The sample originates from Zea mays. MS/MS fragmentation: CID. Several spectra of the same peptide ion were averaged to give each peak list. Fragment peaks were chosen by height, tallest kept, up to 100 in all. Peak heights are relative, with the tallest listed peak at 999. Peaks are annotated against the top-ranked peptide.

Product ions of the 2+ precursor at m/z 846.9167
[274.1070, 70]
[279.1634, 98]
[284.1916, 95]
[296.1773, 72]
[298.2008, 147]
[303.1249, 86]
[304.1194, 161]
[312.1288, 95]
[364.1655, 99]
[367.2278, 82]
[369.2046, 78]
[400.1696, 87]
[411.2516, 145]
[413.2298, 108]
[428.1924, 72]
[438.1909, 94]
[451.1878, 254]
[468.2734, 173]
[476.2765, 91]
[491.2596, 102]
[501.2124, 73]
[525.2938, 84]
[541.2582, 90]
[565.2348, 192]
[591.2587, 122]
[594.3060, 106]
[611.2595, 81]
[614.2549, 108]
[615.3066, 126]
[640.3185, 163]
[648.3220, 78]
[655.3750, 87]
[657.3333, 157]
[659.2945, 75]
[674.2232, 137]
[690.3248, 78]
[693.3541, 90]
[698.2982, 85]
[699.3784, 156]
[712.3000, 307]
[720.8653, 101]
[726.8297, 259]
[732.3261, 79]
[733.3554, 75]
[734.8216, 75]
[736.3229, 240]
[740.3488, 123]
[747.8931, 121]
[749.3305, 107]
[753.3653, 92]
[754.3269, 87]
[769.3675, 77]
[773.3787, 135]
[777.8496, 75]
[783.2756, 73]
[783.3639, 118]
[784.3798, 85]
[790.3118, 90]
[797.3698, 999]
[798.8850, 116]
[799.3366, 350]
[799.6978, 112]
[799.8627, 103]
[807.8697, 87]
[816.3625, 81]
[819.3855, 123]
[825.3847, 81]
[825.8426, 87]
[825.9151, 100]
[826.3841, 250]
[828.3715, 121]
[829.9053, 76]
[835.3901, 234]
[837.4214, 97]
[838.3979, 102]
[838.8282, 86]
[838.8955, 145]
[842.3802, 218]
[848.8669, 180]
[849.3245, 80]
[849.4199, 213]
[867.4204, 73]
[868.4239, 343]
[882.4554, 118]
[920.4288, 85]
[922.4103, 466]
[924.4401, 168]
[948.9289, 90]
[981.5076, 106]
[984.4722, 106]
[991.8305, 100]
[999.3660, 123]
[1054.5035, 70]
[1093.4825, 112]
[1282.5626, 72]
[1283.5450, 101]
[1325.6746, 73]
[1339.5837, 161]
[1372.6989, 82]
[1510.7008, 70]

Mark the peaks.
364.1655 → y3 +C(cam)GK
451.1878 → y4 +S
565.2348 → y5 +N
712.3000 → y6 +F
825.3847 → y7 +I
924.4401 → y8 +V
1282.5626 → y12
797.3698 → y15++ +PLT
411.2516 → b4
468.2734 → b5 +G
525.2938 → b6 +G
640.3185 → b7 +D
769.3675 → b8 +E
868.4239 → b9 +V
981.5076 → b10 +I
838.3979 → precursor-NH3++
369.2046 → PLTG internal
541.2582 → PLTGGD internal
838.8955 → precursor-NH3++ M+1
1283.5450 → y12 M+1

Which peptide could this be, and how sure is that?
1. VPLTGGDEVIFNSC(cam)GK	99%

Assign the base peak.
mz=797.3698; ion=y15++; description=the last 15 residues (PLTGGDEVIFNSCGK), charge 2+

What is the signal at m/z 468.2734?
Peak m/z 468.2734 -> b5: the first 5 residues (VPLTG), charge 1+.

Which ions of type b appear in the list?
b4, b5, b6, b7, b8, b9 and b10.